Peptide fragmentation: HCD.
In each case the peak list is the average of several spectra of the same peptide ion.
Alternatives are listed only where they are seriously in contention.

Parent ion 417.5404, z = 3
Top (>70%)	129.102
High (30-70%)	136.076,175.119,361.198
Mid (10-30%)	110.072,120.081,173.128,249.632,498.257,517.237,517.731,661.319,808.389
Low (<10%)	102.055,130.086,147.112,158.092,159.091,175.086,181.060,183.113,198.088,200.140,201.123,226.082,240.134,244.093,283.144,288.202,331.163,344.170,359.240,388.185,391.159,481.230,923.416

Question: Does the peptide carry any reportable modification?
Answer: Negative.

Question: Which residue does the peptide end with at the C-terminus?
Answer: Arginine [R].

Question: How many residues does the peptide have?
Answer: Residues: 9.

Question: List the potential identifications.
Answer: AKQDFYHWR
Conf.: 98%

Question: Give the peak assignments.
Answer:
110.07  imm H
120.08  imm F
136.08  imm Y
158.09  y1-17
159.09  imm W
175.12  y1
183.11  b2-17
200.14  b2
244.09  internal QD
249.63  y3^2+
331.16  y4^2+
344.17  y2-17
361.20  y2
391.16  internal QDF
481.23  y3-17
498.26  y3
517.24  y7-18^2+
517.73  y7-17^2+
661.32  y4
808.39  y5
923.42  y6

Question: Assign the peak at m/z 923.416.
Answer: Assignment for m/z 923.416: y6, i.e. the last 6 residues (DFYHWR), charge 1+.

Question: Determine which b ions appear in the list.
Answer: b2.

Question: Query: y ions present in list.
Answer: y1, y2, y3, y4, y5 and y6.